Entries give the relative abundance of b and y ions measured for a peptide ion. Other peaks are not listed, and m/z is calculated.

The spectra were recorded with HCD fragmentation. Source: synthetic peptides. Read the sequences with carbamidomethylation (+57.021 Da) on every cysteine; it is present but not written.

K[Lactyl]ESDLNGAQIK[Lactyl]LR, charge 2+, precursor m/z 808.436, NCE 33
m/z: 175.119 intensity: 25.3 ion: y1
m/z: 288.203 intensity: 15.4 ion: y2
m/z: 330.166 intensity: 40.1 ion: b2
m/z: 417.198 intensity: 25.0 ion: b3
m/z: 444.209 intensity: 1.3 ion: b8(2+)
m/z: 488.319 intensity: 29.3 ion: y3
m/z: 532.225 intensity: 28.7 ion: b4
m/z: 601.403 intensity: 18.9 ion: y4
m/z: 645.309 intensity: 4.5 ion: b5
m/z: 729.462 intensity: 25.1 ion: y5
m/z: 759.352 intensity: 2.0 ion: b6
m/z: 800.499 intensity: 16.4 ion: y6
m/z: 857.520 intensity: 71.2 ion: y7
m/z: 887.411 intensity: 1.5 ion: b8
m/z: 971.563 intensity: 83.7 ion: y8
m/z: 1015.469 intensity: 1.8 ion: b9
m/z: 1084.647 intensity: 40.9 ion: y9
m/z: 1199.674 intensity: 25.8 ion: y10
m/z: 1286.706 intensity: 100.0 ion: y11
m/z: 1415.749 intensity: 20.9 ion: y12

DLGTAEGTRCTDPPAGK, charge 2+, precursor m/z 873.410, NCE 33
m/z: 147.113 intensity: 27.2 ion: y1
m/z: 229.118 intensity: 13.4 ion: b2
m/z: 275.171 intensity: 44.6 ion: y3
m/z: 286.140 intensity: 6.5 ion: b3
m/z: 372.224 intensity: 3.3 ion: y4
m/z: 387.187 intensity: 5.7 ion: b4
m/z: 587.267 intensity: 2.9 ion: b6
m/z: 1102.531 intensity: 100.0 ion: y10
m/z: 1162.516 intensity: 10.6 ion: b11
m/z: 1277.543 intensity: 6.4 ion: b12

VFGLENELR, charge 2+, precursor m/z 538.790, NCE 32
m/z: 175.119 intensity: 32.3 ion: y1
m/z: 247.144 intensity: 24.0 ion: b2
m/z: 266.148 intensity: 4.6 ion: y4(2+)
m/z: 288.203 intensity: 13.8 ion: y2
m/z: 304.166 intensity: 18.7 ion: b3
m/z: 417.246 intensity: 5.8 ion: y3
m/z: 417.250 intensity: 5.8 ion: b4
m/z: 489.256 intensity: 4.0 ion: y8(2+)
m/z: 546.292 intensity: 6.1 ion: b5
m/z: 660.331 intensity: 23.1 ion: y5
m/z: 660.335 intensity: 23.1 ion: b6
m/z: 773.415 intensity: 8.0 ion: y6
m/z: 830.437 intensity: 100.0 ion: y7
m/z: 902.462 intensity: 1.9 ion: b8
m/z: 977.505 intensity: 18.3 ion: y8

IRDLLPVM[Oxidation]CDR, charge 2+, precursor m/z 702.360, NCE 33
m/z: 175.119 intensity: 100.0 ion: y1
m/z: 270.192 intensity: 12.3 ion: b2
m/z: 385.219 intensity: 23.1 ion: b3
m/z: 498.303 intensity: 3.5 ion: b4
m/z: 557.791 intensity: 3.3 ion: b9(2+)
m/z: 611.388 intensity: 29.7 ion: b5
m/z: 807.509 intensity: 12.2 ion: b7

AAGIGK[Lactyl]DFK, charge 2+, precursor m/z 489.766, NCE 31
m/z: 143.081 intensity: 54.5 ion: b2
m/z: 147.113 intensity: 12.8 ion: y1
m/z: 200.103 intensity: 28.6 ion: b3
m/z: 294.181 intensity: 27.3 ion: y2
m/z: 313.187 intensity: 1.9 ion: b4
m/z: 333.676 intensity: 1.2 ion: y5(2+)
m/z: 390.219 intensity: 7.8 ion: y6(2+)
m/z: 409.208 intensity: 14.6 ion: y3
m/z: 418.729 intensity: 3.2 ion: y7(2+)
m/z: 454.248 intensity: 3.9 ion: y8(2+)
m/z: 570.325 intensity: 0.6 ion: b6
m/z: 609.324 intensity: 8.6 ion: y4
m/z: 666.346 intensity: 100.0 ion: y5
m/z: 685.352 intensity: 0.8 ion: b7
m/z: 779.430 intensity: 15.2 ion: y6
m/z: 832.420 intensity: 0.2 ion: b8
m/z: 836.451 intensity: 79.5 ion: y7
m/z: 907.488 intensity: 10.4 ion: y8

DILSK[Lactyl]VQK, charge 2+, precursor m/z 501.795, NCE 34
m/z: 147.113 intensity: 26.9 ion: y1
m/z: 229.118 intensity: 46.8 ion: b2
m/z: 275.171 intensity: 20.8 ion: y2
m/z: 331.198 intensity: 4.2 ion: y5(2+)
m/z: 342.202 intensity: 3.2 ion: b3
m/z: 374.240 intensity: 23.6 ion: y3
m/z: 387.740 intensity: 6.1 ion: y6(2+)
m/z: 574.356 intensity: 20.1 ion: y4
m/z: 661.388 intensity: 83.1 ion: y5
m/z: 728.419 intensity: 1.1 ion: b6
m/z: 774.472 intensity: 100.0 ion: y6

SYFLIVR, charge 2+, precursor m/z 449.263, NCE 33
m/z: 175.119 intensity: 21.4 ion: y1
m/z: 251.103 intensity: 20.9 ion: b2
m/z: 274.187 intensity: 8.7 ion: y2
m/z: 387.271 intensity: 28.9 ion: y3
m/z: 398.171 intensity: 4.3 ion: b3
m/z: 500.355 intensity: 44.1 ion: y4
m/z: 647.424 intensity: 100.0 ion: y5
m/z: 810.487 intensity: 2.4 ion: y6

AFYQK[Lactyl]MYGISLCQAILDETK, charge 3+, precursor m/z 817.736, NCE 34
m/z: 147.113 intensity: 45.8 ion: y1
m/z: 219.113 intensity: 27.4 ion: b2
m/z: 248.160 intensity: 39.0 ion: y2
m/z: 377.203 intensity: 11.6 ion: y3
m/z: 382.176 intensity: 13.4 ion: b3
m/z: 492.230 intensity: 76.8 ion: y4
m/z: 510.235 intensity: 10.8 ion: b4
m/z: 605.314 intensity: 100.0 ion: y5
m/z: 710.351 intensity: 59.9 ion: b5
m/z: 718.398 intensity: 53.2 ion: y6
m/z: 789.435 intensity: 96.6 ion: y7
m/z: 841.391 intensity: 41.7 ion: b6
m/z: 917.494 intensity: 40.4 ion: y8
m/z: 1004.455 intensity: 36.9 ion: b7
m/z: 1061.476 intensity: 42.8 ion: b8
m/z: 1174.560 intensity: 17.5 ion: b9

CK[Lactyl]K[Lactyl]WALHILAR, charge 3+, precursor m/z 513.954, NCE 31
m/z: 175.119 intensity: 77.3 ion: y1
m/z: 246.156 intensity: 14.3 ion: y2
m/z: 305.195 intensity: 53.3 ion: y5(2+)
m/z: 361.737 intensity: 27.6 ion: y6(2+)
m/z: 397.256 intensity: 21.3 ion: y7(2+)
m/z: 472.324 intensity: 100.0 ion: y4
m/z: 490.295 intensity: 34.0 ion: y8(2+)
m/z: 590.353 intensity: 35.7 ion: y9(2+)
m/z: 609.383 intensity: 46.6 ion: y5
m/z: 647.852 intensity: 4.2 ion: b9(2+)
m/z: 722.467 intensity: 18.7 ion: y6
m/z: 793.504 intensity: 29.3 ion: y7
m/z: 979.584 intensity: 10.3 ion: y8

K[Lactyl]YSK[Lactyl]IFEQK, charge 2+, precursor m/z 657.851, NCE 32
m/z: 147.113 intensity: 38.4 ion: y1
m/z: 275.171 intensity: 45.6 ion: y2
m/z: 326.171 intensity: 5.3 ion: b4(2+)
m/z: 364.187 intensity: 43.9 ion: b2
m/z: 404.214 intensity: 22.2 ion: y3
m/z: 451.219 intensity: 24.2 ion: b3
m/z: 551.282 intensity: 36.1 ion: y4
m/z: 557.793 intensity: 3.8 ion: y8(2+)
m/z: 651.335 intensity: 13.1 ion: b4
m/z: 664.366 intensity: 23.5 ion: y5
m/z: 764.419 intensity: 7.5 ion: b5
m/z: 864.483 intensity: 17.0 ion: y6
m/z: 911.487 intensity: 4.4 ion: b6
m/z: 951.515 intensity: 100.0 ion: y7
m/z: 1040.530 intensity: 0.5 ion: b7
m/z: 1114.578 intensity: 30.2 ion: y8

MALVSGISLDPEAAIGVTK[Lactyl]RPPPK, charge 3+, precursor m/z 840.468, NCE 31
m/z: 147.113 intensity: 22.2 ion: y1
m/z: 171.113 intensity: 3.4 ion: y3(2+)
m/z: 203.085 intensity: 57.0 ion: b2
m/z: 244.166 intensity: 3.9 ion: y2
m/z: 316.169 intensity: 100.0 ion: b3
m/z: 341.218 intensity: 4.3 ion: y3
m/z: 397.748 intensity: 2.6 ion: y6(2+)
m/z: 415.237 intensity: 8.7 ion: b4
m/z: 438.271 intensity: 29.0 ion: y4
m/z: 502.269 intensity: 6.4 ion: b5
m/z: 594.372 intensity: 1.8 ion: y5
m/z: 653.896 intensity: 12.2 ion: y12(2+)
m/z: 672.375 intensity: 5.9 ion: b7
m/z: 759.407 intensity: 5.8 ion: b8
m/z: 766.943 intensity: 42.4 ion: y14(2+)
m/z: 824.457 intensity: 9.6 ion: y15(2+)
m/z: 895.536 intensity: 4.1 ion: y7
m/z: 924.515 intensity: 15.1 ion: y17(2+)
m/z: 981.057 intensity: 9.3 ion: y18(2+)
m/z: 1009.568 intensity: 17.6 ion: y19(2+)
m/z: 1051.626 intensity: 23.0 ion: y9
m/z: 1053.084 intensity: 24.5 ion: y20(2+)
m/z: 1164.710 intensity: 7.8 ion: y10
m/z: 1235.747 intensity: 9.4 ion: y11
m/z: 1306.784 intensity: 10.4 ion: y12
m/z: 1532.880 intensity: 30.7 ion: y14

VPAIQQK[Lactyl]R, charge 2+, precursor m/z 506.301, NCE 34
m/z: 175.119 intensity: 13.4 ion: y1
m/z: 197.128 intensity: 16.3 ion: b2
m/z: 268.166 intensity: 13.7 ion: b3
m/z: 316.180 intensity: 1.1 ion: y4(2+)
m/z: 372.722 intensity: 4.6 ion: y5(2+)
m/z: 375.235 intensity: 6.2 ion: y2
m/z: 381.250 intensity: 1.6 ion: b4
m/z: 408.240 intensity: 1.6 ion: y6(2+)
m/z: 456.767 intensity: 100.0 ion: y7(2+)
m/z: 503.294 intensity: 18.5 ion: y3
m/z: 509.308 intensity: 0.7 ion: b5
m/z: 631.352 intensity: 59.6 ion: y4
m/z: 744.436 intensity: 58.3 ion: y5
m/z: 815.473 intensity: 85.1 ion: y6
m/z: 912.526 intensity: 34.9 ion: y7

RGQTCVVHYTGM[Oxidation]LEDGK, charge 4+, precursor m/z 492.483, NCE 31
m/z: 147.113 intensity: 55.3 ion: y1
m/z: 204.134 intensity: 100.0 ion: y2
m/z: 214.130 intensity: 16.6 ion: b2
m/z: 319.161 intensity: 56.7 ion: y3
m/z: 342.188 intensity: 35.0 ion: b3
m/z: 351.671 intensity: 6.3 ion: b6(2+)
m/z: 354.665 intensity: 3.9 ion: y6(2+)
m/z: 383.176 intensity: 6.1 ion: y7(2+)
m/z: 443.236 intensity: 15.0 ion: b4
m/z: 448.204 intensity: 70.6 ion: y4
m/z: 469.735 intensity: 2.5 ion: b8(2+)
m/z: 507.243 intensity: 4.2 ion: b13(3+)
m/z: 561.288 intensity: 59.0 ion: y5
m/z: 583.761 intensity: 14.5 ion: y10(2+)
m/z: 604.275 intensity: 1.6 ion: y16(3+)
m/z: 630.301 intensity: 7.5 ion: b11(2+)
m/z: 682.829 intensity: 16.3 ion: y12(2+)
m/z: 765.345 intensity: 3.7 ion: y7
m/z: 866.392 intensity: 2.4 ion: y8
m/z: 1364.651 intensity: 4.1 ion: y12

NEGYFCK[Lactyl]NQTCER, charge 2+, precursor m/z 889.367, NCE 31
m/z: 175.119 intensity: 41.0 ion: y1
m/z: 244.093 intensity: 100.0 ion: b2
m/z: 301.114 intensity: 65.1 ion: b3
m/z: 304.162 intensity: 6.8 ion: y2
m/z: 565.240 intensity: 4.3 ion: y4
m/z: 807.341 intensity: 3.8 ion: y6